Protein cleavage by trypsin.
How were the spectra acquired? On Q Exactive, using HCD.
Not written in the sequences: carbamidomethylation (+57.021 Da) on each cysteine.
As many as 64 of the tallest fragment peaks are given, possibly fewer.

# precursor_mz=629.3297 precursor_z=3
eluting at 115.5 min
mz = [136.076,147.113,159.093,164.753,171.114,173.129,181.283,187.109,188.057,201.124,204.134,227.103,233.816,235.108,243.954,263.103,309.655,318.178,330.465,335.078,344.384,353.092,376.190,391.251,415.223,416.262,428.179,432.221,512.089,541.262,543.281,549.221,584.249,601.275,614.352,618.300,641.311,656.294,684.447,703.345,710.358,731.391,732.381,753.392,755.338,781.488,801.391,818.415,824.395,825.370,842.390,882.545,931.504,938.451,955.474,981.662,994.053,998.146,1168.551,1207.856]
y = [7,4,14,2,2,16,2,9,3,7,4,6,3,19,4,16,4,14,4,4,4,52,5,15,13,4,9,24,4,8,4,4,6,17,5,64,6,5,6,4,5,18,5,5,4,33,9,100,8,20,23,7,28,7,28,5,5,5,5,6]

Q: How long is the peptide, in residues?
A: Peptide length = 17 residues.

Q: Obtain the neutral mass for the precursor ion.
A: 1884.967 Da = 3 × (m/z − 1.00728).

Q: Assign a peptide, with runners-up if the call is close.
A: VSIDPESNIISIWNNGK
Estimated confidence: confident, 99%
Alternatives: none found

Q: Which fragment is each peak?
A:
| m/z | ion |
|---|---|
| 147.113 | y1 |
| 159.093 | immonium W |
| 173.129 | int. SI-28 |
| 187.109 | b2 |
| 201.124 | int. SI |
| 204.134 | y2 |
| 227.103 | int. PE |
| 309.655 | y5^2 |
| 318.178 | y3 |
| 415.223 | b4 |
| 428.179 | int. PESN |
| 432.221 | y4 |
| 541.262 | int. PESNI |
| 601.275 | y5-17 |
| 618.300 | y5 |
| 641.311 | b6 |
| 731.391 | y6 |
| 801.391 | y7-17 |
| 818.415 | y7 |
| 825.370 | b8-17 |
| 842.390 | b8 |
| 931.504 | y8 |
| 938.451 | b9-17 |
| 955.474 | b9 |

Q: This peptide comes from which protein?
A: DNA topoisomerase 2-beta (Top2b, Q64511), residues 116 to 132.

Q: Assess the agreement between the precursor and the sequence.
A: A theoretical m/z of 629.3267 puts the error at +4.8 ppm.

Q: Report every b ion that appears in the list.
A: b2, b4, b6, b8 and b9.